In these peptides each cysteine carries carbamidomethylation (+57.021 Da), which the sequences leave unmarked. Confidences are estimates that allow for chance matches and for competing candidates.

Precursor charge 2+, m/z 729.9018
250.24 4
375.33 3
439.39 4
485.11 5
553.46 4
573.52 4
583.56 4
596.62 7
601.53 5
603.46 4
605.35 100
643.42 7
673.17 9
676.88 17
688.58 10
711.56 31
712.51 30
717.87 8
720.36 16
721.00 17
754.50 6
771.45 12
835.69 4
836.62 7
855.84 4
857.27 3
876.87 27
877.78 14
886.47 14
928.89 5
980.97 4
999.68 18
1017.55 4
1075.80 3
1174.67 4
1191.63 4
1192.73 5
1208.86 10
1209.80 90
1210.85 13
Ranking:
#1 LK[Label:13C(6)15N(2)]PILDQGMENGK[Label:13C(6)15N(2)] (confidence 0.99)
Mods: a heavy SILAC label on K2 and a heavy SILAC label on K13
Formula: C50[13C]12H107N13[15N]4O20S
Cleavages seen: 5 of 12
Observed mass: 1457.789 Da
Matched peaks: 250.24 [b2]; 573.52 [b5]; 605.35 [y11²⁺]; 643.42 [y6]; 688.58 [b6]; 721.00 [precursor-H2O²⁺]; 754.50 [y7-NH3]; 771.45 [y7]; 886.47 [y8]; 999.68 [y9]; 1191.63 [y11-H2O]; 1192.73 [y11-NH3]; 1209.80 [y11]; 1210.85 [y11 iso1]

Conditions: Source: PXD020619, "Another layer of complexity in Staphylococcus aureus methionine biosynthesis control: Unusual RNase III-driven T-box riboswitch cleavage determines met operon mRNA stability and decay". The sample was obtained from Staphylococcus aureus subsp. aureus str. Newman. Proteolysis was carried out with trypsin. Low-resolution MS/MS; allow 0.5 m/z on fragment masses.